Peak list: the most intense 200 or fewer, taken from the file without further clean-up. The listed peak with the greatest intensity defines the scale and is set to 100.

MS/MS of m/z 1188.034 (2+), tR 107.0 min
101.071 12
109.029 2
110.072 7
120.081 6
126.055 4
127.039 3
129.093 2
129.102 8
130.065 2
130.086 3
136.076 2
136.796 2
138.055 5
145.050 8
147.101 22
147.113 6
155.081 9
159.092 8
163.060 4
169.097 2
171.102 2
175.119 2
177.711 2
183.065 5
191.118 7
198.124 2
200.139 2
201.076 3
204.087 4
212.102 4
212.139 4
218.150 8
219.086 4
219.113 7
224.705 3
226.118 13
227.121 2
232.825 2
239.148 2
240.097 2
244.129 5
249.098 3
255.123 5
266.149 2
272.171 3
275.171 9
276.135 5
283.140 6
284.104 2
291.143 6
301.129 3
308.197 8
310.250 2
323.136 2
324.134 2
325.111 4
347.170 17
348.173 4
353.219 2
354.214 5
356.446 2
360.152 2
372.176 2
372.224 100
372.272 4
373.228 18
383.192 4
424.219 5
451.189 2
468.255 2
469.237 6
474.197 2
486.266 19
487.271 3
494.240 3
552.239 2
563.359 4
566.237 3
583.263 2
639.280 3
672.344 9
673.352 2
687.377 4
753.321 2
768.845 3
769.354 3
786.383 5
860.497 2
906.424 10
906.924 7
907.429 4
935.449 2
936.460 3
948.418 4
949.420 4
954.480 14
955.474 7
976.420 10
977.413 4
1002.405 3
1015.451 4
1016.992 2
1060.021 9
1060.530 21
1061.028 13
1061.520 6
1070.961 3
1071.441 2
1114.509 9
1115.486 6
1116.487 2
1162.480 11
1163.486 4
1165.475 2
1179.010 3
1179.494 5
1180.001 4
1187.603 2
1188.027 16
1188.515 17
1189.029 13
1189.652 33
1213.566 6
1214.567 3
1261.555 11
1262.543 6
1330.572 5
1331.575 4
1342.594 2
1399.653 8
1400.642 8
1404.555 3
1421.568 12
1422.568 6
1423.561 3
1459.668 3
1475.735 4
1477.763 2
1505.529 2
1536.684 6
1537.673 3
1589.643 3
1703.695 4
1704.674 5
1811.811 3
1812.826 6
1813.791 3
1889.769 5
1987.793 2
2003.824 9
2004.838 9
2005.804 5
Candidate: AFQFTDEHGEVC(+57.02)PANWNPGAK [99%]
Elemental formula: C105H147N29O33S
Share of listed intensity explained: 55%
Source protein: Peroxiredoxin (CHLRE_02g114600v5, A8I2V3)
Protein positions: 161-181
Species: Chlamydomonas reinhardtii
Measured neutral mass: 2374.053 Da
Residues whose order the peaks leave open: A1-F2, T5-E7, P13-A14
What each peak is:
101.071 imm. Q
110.072 imm. H
120.081 imm. F
129.102 y1-H2O
130.086 y1-NH3
147.113 y1
155.081 internal-PG
159.092 imm. W
169.097 internal-PA
191.118 a2
200.139 y2-H2O
212.102 internal-NP
218.150 y2
219.113 b2
226.118 internal-PGA
227.121 internal-PGA isotope
275.171 y3
276.135 internal-FQ
283.140 internal-PAN
301.129 internal-NW
347.170 b3
348.173 b3 isotope
354.214 y4-H2O
372.224 y4
373.228 y4 isotope
469.237 y5-NH3
486.266 y5
487.271 y5 isotope
494.240 b4
583.263 internal-PANWN
672.344 y6
673.352 y6 isotope
768.845 y14 2+
769.354 y14 2+ isotope
786.383 y7
948.418 a8
949.420 a8 isotope
954.480 y9
976.420 b8
1002.405 b17 2+
1070.961 b19-NH3 2+
1114.509 y10
1162.480 b10
1163.486 b10 isotope
1179.010 precursor-H2O 2+
1179.494 precursor-NH3 2+
1180.001 precursor-NH3 2+ isotope
1188.027 precursor 2+
1213.566 y11
1214.567 y11 isotope
1261.555 b11
1342.594 y12
1399.653 y13
1404.555 b12-NH3
1421.568 b12
1422.568 b12 isotope
1423.561 b12 2nd isotope
1536.684 y14
1589.643 b14
1703.695 b15
1889.769 b16
2003.824 b17
2004.838 b17 isotope

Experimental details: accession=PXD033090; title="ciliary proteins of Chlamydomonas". The sample was prepared from Chlamydomonas reinhardtii. Conditions of this sample: strain: 21gr (CC-1690, mt+); genotype: wild type; material: cilia. Proteolytic enzyme: trypsin. Spectra were acquired by HCD fragmentation; the instrument was Q Exactive HF.